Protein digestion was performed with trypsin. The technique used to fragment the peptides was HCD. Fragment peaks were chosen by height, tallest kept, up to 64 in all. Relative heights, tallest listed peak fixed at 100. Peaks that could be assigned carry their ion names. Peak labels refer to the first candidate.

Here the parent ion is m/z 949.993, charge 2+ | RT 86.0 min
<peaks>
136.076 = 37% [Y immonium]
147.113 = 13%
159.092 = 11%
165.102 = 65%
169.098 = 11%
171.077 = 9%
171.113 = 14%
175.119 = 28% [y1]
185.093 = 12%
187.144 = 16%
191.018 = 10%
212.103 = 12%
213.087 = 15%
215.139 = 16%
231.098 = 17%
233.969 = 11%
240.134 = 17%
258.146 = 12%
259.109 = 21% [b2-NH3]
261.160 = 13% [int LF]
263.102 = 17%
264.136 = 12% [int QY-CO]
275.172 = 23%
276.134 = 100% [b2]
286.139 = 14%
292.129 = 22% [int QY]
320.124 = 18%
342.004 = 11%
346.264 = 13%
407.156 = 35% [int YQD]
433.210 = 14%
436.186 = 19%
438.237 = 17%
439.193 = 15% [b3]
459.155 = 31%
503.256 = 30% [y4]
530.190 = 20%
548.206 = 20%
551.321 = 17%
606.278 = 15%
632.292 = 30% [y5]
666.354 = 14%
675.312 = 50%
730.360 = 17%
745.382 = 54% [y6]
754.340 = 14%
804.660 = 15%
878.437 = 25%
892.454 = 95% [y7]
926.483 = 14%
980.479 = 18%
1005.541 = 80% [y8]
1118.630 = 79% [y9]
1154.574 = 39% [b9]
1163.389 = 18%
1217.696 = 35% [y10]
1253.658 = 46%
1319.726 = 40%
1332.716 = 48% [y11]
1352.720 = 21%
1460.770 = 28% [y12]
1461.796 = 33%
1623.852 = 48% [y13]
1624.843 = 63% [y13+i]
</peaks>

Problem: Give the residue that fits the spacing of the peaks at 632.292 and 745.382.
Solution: The difference is 113.090, which corresponds to leucine or isoleucine (L/I), residue mass 113.084.

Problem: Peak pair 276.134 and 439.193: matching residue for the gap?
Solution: Taking the difference yields 163.059, in agreement with tyrosine (Y), residue mass 163.063.

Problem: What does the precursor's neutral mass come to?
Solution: Neutral mass = 2 × (m/z − 1.00728) = 1897.971 Da.

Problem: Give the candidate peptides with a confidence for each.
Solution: FQYQDVLLFLEAQER
How sure: secure, 99%
Other possibilities: nothing close
Likely co-fragmented peptide: ETMDAVVNNIFDLYAGK/2 at m/z 950.47, with 147.113 y1 | 231.098 b2 | 275.172 y3 | 438.237 y4 | 551.321 y5 | 1253.658 y11 | 1352.720 y12